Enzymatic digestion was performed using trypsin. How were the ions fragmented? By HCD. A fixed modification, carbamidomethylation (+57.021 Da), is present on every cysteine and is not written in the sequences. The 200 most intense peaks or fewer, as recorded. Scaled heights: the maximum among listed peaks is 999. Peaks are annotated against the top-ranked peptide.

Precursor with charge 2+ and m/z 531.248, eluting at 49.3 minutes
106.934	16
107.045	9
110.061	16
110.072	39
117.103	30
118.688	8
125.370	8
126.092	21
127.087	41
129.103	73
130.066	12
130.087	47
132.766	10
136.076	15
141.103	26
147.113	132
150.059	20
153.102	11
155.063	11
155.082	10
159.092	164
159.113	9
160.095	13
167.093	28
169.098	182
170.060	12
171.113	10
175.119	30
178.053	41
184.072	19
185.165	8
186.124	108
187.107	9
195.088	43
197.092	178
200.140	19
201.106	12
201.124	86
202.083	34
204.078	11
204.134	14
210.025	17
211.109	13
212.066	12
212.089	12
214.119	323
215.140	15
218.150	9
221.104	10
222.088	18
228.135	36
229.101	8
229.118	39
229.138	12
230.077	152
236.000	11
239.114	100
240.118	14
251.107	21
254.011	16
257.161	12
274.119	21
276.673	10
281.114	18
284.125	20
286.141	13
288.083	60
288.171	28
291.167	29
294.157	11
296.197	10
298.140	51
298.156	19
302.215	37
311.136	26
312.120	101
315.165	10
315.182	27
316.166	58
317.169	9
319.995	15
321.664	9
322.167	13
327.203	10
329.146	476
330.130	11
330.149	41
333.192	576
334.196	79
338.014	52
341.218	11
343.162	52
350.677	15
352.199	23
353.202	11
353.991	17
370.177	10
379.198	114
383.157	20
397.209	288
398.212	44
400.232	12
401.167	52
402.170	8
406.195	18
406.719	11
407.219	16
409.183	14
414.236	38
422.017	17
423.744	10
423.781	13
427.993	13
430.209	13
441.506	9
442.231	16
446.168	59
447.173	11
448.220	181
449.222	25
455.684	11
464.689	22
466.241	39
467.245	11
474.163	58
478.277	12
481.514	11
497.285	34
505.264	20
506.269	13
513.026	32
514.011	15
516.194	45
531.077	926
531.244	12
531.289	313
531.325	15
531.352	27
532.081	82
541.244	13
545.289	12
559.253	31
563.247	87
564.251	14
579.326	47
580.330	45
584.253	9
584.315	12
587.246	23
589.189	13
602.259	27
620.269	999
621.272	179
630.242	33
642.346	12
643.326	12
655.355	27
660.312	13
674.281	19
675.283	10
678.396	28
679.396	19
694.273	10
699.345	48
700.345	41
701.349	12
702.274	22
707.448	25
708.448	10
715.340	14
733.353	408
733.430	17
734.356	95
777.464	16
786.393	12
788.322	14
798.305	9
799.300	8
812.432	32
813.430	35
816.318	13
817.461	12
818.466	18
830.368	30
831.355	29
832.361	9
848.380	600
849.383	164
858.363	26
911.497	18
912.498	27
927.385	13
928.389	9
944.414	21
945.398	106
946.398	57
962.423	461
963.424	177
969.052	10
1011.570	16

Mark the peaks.
y1	147.11
y2	333.19
y3	448.22
y4	563.25
y5	620.27
y6	733.35
y7	848.38
y8	962.42
b2	214.12
b3	329.15
b4	442.23
y1-H2O	129.10
y1-NH3	130.09
y2-H2O	315.18
y2-NH3	316.17
y3-H2O	430.21
y5-H2O	602.26
y6-H2O	715.34
y7-H2O	830.37
y7-NH3	831.36
y8-H2O	944.41
y8-NH3	945.40
b2-NH3	197.09
b3-H2O	311.14
b3-NH3	312.12
a2	186.12
a4	414.24
IG internal	171.11
DI-CO internal	201.12
ND-CO internal	202.08
DI internal	229.12
ND internal	230.08
DIG internal	286.14
GDD internal	288.08
NDI internal	343.16
DIGD internal	401.17
GDDW internal	474.16
immonium W	159.09
immonium W iso1	160.10
y2-NH3 iso1	317.17
b3 iso1	330.15
y2 iso1	334.20
DIGD internal iso1	402.17
y3 iso1	449.22
y4 iso1	564.25
y5 iso1	621.27
y6 iso1	734.36
y7-NH3 iso1	832.36
y7 iso1	849.38
y8-NH3 iso1	946.40
y8 iso1	963.42

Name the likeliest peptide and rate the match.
{"VNDIGDDWK": "secure"}

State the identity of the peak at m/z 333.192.
m/z 333.192: y2, the last 2 residues (WK), charge 1+.